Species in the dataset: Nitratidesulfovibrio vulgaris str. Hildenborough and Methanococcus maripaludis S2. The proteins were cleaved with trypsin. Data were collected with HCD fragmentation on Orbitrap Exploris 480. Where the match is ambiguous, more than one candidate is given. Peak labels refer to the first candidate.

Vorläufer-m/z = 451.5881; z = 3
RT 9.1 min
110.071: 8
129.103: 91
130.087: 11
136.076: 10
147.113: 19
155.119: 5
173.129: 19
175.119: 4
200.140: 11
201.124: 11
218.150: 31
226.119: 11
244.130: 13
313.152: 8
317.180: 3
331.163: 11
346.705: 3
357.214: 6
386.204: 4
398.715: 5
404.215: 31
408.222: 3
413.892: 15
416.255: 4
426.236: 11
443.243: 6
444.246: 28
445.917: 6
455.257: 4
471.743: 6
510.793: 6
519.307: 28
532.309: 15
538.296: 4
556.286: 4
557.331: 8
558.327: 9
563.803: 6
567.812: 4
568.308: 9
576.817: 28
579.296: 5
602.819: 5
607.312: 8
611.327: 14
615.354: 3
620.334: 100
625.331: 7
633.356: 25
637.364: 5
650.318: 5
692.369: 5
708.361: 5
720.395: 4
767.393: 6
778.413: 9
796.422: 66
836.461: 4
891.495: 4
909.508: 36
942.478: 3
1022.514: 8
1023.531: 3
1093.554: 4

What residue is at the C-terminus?
Lysine, K.

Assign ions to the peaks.
y1-H2O = 129.103 | y1-NH3 = 130.087 | immonium Y = 136.076 | y1 = 147.113 | a2 = 173.129 | y2-H2O = 200.140 | b2 = 201.124 | y2 = 218.150 | DK internal = 244.130 | SDK-H2O internal = 313.152 | y6++ = 317.180 | SDK internal = 331.163 | DKI internal = 357.214 | y4-H2O = 386.204 | y7++ = 398.715 | y4 = 404.215 | y11+++ = 413.892 | b4-H2O = 426.236 | b4 = 444.246 | y8++ = 455.257 | y9-NH3++ = 510.793 | y9++ = 519.307 | y5 = 532.309 | b5 = 557.331 | y10-H2O++ = 567.812 | b10++ = 568.308 | y10++ = 576.817 | y11-H2O++ = 611.327 | y6-H2O = 615.354 | y11++ = 620.334 | y6 = 633.356 | b6 = 720.395 | y7-H2O = 778.413 | y7 = 796.422 | y8-H2O = 891.495 | y8 = 909.508

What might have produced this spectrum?
* LSDKIYTKGEAK 0.99